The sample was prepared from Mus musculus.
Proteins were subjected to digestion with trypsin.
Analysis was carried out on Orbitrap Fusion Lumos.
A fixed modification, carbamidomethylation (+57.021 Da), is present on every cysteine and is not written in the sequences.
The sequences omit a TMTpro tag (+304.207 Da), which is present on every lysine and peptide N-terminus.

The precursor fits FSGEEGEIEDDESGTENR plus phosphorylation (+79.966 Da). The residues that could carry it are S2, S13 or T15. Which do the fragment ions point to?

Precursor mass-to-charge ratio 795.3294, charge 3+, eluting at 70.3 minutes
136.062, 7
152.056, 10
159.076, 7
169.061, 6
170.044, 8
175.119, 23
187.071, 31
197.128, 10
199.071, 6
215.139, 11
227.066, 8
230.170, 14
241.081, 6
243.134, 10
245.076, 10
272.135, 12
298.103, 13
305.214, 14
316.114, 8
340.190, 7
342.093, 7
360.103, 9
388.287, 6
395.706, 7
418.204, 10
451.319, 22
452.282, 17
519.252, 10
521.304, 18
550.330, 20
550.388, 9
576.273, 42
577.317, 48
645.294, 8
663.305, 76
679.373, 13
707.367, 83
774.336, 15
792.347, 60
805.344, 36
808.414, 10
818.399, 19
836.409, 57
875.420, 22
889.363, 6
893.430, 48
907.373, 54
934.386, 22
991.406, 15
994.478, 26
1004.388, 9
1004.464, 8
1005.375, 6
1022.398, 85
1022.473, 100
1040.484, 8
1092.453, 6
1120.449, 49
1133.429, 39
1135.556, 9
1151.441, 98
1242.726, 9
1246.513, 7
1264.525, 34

y6 at 663.305, y9 at 1022.398 and y10 at 1151.441 can be explained by S2 but not by S13. Ion evidence (y6 at 663.305, y9 at 1022.398 and y10 at 1151.441) fits S2, not T15. The modification lies on S2, hence FS(ph)GEEGEIEDDESGTENR.

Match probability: 99%
Assignments: 175.119 is y1 | 418.204 is y3 | 519.252 is y4 | 576.273 is y5 | 663.305 is y6 | 792.347 is y7 | 907.373 is y8 | 1022.398 is y9 | 1151.441 is y10 | 1264.525 is y11 | 452.282 is b1 | 805.344 is b4 | 934.386 is b5 | 991.406 is b6 | 1120.449 is b7 | 272.135 is y2-NH3 | 645.294 is y6-H2O | 774.336 is y7-H2O | 889.363 is y8-H2O | 1004.388 is y9-H2O | 1005.375 is y9-NH3 | 1133.429 is y10-H2O | 1246.513 is y11-H2O | 521.304 is b2-H3PO4 | 707.367 is b4-H3PO4 | 836.409 is b5-H3PO4 | 893.430 is b6-H3PO4 | 1022.473 is b7-H3PO4 | 1135.556 is b8-H3PO4 | 1092.453 is a7 | 159.076 is internal-GT | 169.061 is internal-GE-H2O | 187.071 is internal-GE | 215.139 is internal-EI-CO | 227.066 is internal-ED-H2O | 243.134 is internal-EI | 245.076 is internal-ED | 298.103 is internal-GEE-H2O | 316.114 is internal-GEE | 342.093 is internal-EDD-H2O | 360.103 is internal-EDD | 305.214 is intact tag